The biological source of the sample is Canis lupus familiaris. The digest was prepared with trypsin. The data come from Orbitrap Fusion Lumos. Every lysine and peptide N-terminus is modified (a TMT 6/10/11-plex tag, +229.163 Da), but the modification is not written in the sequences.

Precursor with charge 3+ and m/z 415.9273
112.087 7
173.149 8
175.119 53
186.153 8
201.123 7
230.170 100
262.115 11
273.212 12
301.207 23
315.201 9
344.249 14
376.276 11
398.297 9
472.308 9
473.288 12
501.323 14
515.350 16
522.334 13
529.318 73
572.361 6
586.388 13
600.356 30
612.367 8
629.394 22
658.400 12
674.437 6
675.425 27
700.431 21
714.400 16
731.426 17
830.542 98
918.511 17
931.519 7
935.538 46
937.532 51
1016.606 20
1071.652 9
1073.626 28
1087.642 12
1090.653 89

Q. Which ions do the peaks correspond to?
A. y1 175.119, y5 830.542, y6^2 473.288, b1 301.207, b3 529.318, b4 600.356, b5 714.400, b6 1071.652, y2-NH3 515.350, y3-NH3 629.394, y3-NH3^2 315.201, y4-NH3 700.431, a1 273.212, a3 501.323, a4 572.361, int(NK) 472.308, imm. R-NH3 112.087, whole tag 230.170

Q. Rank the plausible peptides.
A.
#1 ADLANKR - confident, 99%

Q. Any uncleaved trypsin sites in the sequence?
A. 1; cleavage was missed after K6.

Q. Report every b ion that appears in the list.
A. b1, b3, b4, b5 and b6.

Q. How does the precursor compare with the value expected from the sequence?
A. Theoretical m/z = 415.9275, thus error = -0.5 ppm.